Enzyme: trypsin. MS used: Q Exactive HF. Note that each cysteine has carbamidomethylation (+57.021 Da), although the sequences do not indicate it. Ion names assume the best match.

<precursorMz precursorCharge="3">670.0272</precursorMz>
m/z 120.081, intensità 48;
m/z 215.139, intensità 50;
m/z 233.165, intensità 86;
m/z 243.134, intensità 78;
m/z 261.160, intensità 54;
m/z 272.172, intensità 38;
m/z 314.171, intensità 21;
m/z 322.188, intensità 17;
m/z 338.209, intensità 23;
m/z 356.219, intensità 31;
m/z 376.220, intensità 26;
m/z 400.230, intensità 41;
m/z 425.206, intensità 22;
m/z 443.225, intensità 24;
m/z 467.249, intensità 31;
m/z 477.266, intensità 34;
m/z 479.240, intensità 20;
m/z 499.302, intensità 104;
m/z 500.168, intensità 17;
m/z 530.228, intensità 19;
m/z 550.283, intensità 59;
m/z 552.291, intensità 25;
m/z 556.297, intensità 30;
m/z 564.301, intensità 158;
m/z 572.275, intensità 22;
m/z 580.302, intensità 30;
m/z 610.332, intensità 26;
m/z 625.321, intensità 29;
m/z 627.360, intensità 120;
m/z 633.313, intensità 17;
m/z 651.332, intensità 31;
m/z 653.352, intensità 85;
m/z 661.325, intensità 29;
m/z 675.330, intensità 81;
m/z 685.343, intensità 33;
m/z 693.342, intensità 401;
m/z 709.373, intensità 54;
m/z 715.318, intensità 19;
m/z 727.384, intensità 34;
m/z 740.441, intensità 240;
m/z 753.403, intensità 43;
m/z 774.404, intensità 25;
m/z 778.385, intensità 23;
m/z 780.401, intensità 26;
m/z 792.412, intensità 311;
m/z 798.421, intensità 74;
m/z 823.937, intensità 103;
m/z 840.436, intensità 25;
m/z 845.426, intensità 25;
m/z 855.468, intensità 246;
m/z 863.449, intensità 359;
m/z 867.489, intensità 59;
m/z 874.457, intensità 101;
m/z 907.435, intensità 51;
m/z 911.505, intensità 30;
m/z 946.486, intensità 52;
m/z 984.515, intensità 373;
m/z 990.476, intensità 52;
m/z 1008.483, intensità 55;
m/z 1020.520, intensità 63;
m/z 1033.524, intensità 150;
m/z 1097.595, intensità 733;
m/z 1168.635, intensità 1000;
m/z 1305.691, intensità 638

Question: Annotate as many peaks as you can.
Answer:
y2 +PR 272.172
y3 +Q 400.230
y4 +V 499.302
y5 +Q 627.360
y6 +L 740.441
y7 +D 855.468
y8 +E 984.515
y9 +L 1097.595
y10 +A 1168.635
y11 +H 1305.691
y11++ 653.352
y14++ +PML 823.937
y15++ +T 874.457
b2 +IF 261.160
b7 840.436
y5-NH3 610.332
a2 233.165
int(ALE) 314.171
int(LHA) 322.188
int(PMLHA) 550.283
imm(F) 120.081

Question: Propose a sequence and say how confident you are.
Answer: IFTPMLHALEDLQVQPR (confidence 0.99)
Probably mixed in: ELLELEALSM(ox)AVESTGTAK [z=3] - b2 243.134, b3 356.219, y4 376.220, y5 477.266, y6 564.301, y7 693.342, b6 727.384, y8 792.412, b7 798.421, y9 863.449, b8 911.505